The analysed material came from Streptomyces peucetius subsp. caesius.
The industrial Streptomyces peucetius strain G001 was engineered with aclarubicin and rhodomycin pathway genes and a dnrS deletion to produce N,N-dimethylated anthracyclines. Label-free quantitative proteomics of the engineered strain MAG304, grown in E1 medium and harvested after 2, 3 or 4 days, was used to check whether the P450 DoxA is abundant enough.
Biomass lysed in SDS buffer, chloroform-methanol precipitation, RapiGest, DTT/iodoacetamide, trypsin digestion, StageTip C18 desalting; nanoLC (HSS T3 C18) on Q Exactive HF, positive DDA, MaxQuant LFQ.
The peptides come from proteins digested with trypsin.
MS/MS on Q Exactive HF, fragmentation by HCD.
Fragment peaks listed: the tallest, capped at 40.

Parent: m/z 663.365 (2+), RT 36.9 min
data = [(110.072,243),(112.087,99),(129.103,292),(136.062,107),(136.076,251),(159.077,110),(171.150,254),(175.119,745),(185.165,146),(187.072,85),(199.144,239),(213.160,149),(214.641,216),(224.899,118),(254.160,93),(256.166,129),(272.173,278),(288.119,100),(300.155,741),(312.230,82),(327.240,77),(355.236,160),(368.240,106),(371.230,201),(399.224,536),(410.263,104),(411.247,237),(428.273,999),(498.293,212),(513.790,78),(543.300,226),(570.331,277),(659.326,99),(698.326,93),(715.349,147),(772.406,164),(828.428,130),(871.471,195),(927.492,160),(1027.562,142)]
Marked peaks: 175.119 (y1); 428.273 (y3); 543.300 (y4); 715.349 (y6); 828.428 (y7); 513.790 (y9²⁺); 570.331 (y10²⁺); 187.072 (b2); 300.155 (b3); 399.224 (b4); 498.293 (b5); 410.263 (y3-H2O); 411.247 (y3-NH3); 698.326 (y6-NH3); 159.077 (a2); 371.230 (a4); 171.150 (internal-VV-CO); 185.165 (internal-LV-CO); 199.144 (internal-VV); 213.160 (internal-LV); 254.160 (internal-PR); 312.230 (internal-LVV); 112.087 (Imm-R-NH3)
Call: ADLVVLGDDPRR (firm, 99%)
Backbone bonds with an ion: 8 of 11; Protein match: Amidohydrolase (OGH68_30865, A0ABY6IHP6); Position in protein: 488-499; Organism: Streptomyces peucetius; Observed mass: 1324.715 Da